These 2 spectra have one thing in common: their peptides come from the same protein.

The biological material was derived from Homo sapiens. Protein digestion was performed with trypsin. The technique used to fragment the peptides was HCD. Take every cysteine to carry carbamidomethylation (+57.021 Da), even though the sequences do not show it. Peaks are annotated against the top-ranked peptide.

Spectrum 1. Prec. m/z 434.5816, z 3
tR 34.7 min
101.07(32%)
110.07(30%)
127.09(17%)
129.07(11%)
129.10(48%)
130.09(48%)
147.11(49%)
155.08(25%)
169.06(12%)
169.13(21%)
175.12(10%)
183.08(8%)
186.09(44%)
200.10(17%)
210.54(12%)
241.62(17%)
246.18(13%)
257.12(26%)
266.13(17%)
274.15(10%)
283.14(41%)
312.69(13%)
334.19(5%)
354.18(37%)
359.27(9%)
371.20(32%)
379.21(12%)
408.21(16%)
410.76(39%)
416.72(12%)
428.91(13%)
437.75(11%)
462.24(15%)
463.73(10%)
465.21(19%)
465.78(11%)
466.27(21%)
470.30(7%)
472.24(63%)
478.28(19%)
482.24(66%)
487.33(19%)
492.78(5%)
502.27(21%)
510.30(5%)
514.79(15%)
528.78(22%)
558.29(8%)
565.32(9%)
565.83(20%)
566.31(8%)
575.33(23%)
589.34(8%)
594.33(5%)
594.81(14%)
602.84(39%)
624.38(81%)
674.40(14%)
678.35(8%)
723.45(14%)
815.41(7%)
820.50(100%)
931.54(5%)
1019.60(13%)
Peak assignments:
mz,ion
820.50,y7
624.38,y5
482.24,b5
472.24,b9^2+
147.11,y1
130.09,y1-17
129.10,y1-18
186.09,int. GQ
283.14,b3
410.76,y7^2+
602.84,y11^2+
354.18,b4
101.07,Imm-Q
110.07,Imm-H
257.12,int. GQA
155.08,b2
575.33,int. PVHQL
528.78,b10^2+
466.27,y8-17^2+
565.83,y10-17^2+
465.21,b5-17
487.33,y4
478.28,int. VHQL
200.10,int. QA
266.13,int. HQ
127.09,a2
408.21,b8^2+
462.24,int. QPVH
674.40,int. PVHQLV
723.45,y6
246.18,y2
1019.60,y9
312.69,y5^2+
428.91,parent-17^3+
379.21,int. HQL
463.73,b9-17^2+
359.27,y3
678.35,b7
510.30,y9^2+
594.33,y11-17^2+
931.54,y8-17
334.19,int. PVH
Best candidate: PGQAQPVHQLVK, near certain, 99%

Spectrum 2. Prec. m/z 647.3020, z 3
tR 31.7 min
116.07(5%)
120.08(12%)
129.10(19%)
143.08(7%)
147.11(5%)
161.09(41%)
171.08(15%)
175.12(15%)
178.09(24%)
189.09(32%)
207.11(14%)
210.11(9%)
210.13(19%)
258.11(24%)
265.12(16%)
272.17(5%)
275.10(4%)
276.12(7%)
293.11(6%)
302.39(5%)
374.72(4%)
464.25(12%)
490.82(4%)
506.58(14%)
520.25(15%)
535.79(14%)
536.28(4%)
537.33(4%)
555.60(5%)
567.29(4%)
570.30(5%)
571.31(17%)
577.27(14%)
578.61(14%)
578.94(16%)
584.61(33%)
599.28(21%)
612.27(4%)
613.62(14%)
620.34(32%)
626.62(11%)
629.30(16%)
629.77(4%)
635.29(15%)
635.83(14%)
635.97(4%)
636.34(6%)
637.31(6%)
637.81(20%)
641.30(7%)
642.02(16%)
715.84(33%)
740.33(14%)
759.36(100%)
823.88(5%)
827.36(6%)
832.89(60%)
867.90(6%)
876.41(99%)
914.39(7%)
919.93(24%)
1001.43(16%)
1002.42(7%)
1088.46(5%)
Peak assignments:
mz,ion
759.36,y14^2+
876.41,y16^2+
832.89,y15^2+
161.09,a2
715.84,y13^2+
584.61,y16^3+
620.34,y6
189.09,b2
919.93,y17^2+
258.11,b3-18
571.31,y11^2+
175.12,y1
171.08,b2-18
613.62,y17^3+
635.83,y12^2+
535.79,y10^2+
120.08,Imm-F
464.25,y4
276.12,b3
641.30,parent-18^3+
867.90,y16-17^2+
555.60,y15^3+
823.88,y15-18^2+
374.72,y7^2+
Best candidate: TSSFSCEAHNAKGVTTSR, near certain, 99%

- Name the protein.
  Tyrosine-protein kinase receptor UFO (AXL, P30530).

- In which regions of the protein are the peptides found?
  TSSFSCEAHNAKGVTTSR (200-217), PGQAQPVHQLVK (428-439).

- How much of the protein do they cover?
  A total of 30 of 894 residues (3%).